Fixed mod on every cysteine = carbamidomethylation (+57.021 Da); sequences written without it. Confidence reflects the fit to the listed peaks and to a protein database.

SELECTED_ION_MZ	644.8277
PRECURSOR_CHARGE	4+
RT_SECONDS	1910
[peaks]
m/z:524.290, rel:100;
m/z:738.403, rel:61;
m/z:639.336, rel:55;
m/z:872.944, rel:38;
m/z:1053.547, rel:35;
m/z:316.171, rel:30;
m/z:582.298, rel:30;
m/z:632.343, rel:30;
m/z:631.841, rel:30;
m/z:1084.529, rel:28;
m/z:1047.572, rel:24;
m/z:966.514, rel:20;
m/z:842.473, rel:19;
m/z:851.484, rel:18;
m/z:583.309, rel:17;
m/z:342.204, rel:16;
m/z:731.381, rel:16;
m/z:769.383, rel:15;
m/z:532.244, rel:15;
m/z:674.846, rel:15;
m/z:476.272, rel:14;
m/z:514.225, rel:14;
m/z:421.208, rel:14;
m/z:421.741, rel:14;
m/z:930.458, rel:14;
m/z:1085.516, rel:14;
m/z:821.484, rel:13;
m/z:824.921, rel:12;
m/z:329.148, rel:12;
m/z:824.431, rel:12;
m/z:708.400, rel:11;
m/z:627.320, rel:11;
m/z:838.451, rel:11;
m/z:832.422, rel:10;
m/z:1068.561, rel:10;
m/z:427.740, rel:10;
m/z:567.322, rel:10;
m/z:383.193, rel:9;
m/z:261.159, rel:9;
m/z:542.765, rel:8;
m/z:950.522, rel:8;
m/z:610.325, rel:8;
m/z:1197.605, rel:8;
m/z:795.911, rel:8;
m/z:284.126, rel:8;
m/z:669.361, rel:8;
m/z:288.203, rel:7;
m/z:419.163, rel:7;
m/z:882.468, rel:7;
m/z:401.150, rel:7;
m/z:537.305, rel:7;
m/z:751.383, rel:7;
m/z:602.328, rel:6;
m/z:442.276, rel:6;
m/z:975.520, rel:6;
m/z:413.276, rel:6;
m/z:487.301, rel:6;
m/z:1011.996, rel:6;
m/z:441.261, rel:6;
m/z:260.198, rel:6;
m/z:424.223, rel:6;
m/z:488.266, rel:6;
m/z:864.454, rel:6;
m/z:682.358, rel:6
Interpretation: LGVGNLYDPGEIEMLHHVDQALR
How sure: 99%
Runners-up: none
Modifications: none
Molecular formula: C113H178N32O35S
Matched intensity: 22%
Bond coverage: 13 of 22
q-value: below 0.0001
Protein match: Protein translocase subunit SecA (secA, Q1D1H8)
Observed mass: 2575.282 Da
Order not shown by the fragments: L1-L6, M14-L15, H17-V18, Q20-A21, L22-R23
Annotation: 288.203 y(2), 487.301 y(4), 602.328 y(5), 838.451 y(7), 975.520 y(8), 488.266 y(8) 2+, 610.325 y(10) 2+, 674.846 y(11) 2+, 731.381 y(12) 2+, 795.911 y(13) 2+, 824.431 y(14) 2+, 872.944 y(15) 2+, 582.298 y(15) 3+, 930.458 y(16) 2+, 1011.996 y(17) 2+, 832.422 b(8), 424.223 b(5)-NH3, 537.305 b(6)-NH3, 284.126 int. PGE

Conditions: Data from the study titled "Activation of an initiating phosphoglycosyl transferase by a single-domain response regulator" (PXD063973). Sample source (organism): Myxococcus xanthus DK 1622. Proteins were subjected to digestion with trypsin. Which instrument and fragmentation? Orbitrap Exploris 480 and HCD.